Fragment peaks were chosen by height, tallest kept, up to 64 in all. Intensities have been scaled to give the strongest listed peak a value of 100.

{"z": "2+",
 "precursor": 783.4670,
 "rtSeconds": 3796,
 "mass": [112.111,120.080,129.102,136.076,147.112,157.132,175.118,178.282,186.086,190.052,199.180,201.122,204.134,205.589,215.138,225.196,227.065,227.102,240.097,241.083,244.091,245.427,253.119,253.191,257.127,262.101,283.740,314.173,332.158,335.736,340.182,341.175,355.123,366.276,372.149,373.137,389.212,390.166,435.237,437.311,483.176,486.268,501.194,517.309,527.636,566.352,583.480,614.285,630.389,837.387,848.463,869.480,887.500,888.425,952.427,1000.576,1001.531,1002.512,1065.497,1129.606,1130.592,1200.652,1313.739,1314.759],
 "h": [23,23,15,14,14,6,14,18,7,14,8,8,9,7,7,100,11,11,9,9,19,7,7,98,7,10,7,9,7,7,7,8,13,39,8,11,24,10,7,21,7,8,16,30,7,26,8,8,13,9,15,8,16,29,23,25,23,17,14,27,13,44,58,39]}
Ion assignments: y1 +K 147.11 | y2 +G 204.13 | y4 +GQ 389.21 | y5 +K 517.31 | y6 +L 630.39 | y8 +EQ 887.50 | y9 +L 1000.58 | y10 +E 1129.61 | y11 +A 1200.65 | y12 +L 1313.74 | b2 +(+26)-IL 253.19 | b3 +L 366.28 | b4 +A 437.31 | b5 +E 566.35 | y1-H2O 129.10 | y8-H2O 869.48 | a1 112.11 | a2 225.20 | int GQ 186.09 | int LAE 314.17
Potential peptides:
- (+26)-ILLAELEQLKGQGK (good, 85%)
Modified residues: an acetaldehyde adduct on the N-terminus
Precursor mass error: +0.4 ppm
Bonds covered: 10 of 13
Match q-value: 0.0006
From protein: Vimentin (Vim, P20152)
Measured neutral mass: 1564.919 Da
Order taken from the database: I1-L2, E7-Q8, G11-Q12

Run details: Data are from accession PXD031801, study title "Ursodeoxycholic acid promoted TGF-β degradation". Sample: Mus musculus. The proteins underwent trypsin digestion. The peptide ions were fragmented by HCD; the mass spectrometer was Orbitrap Fusion Lumos.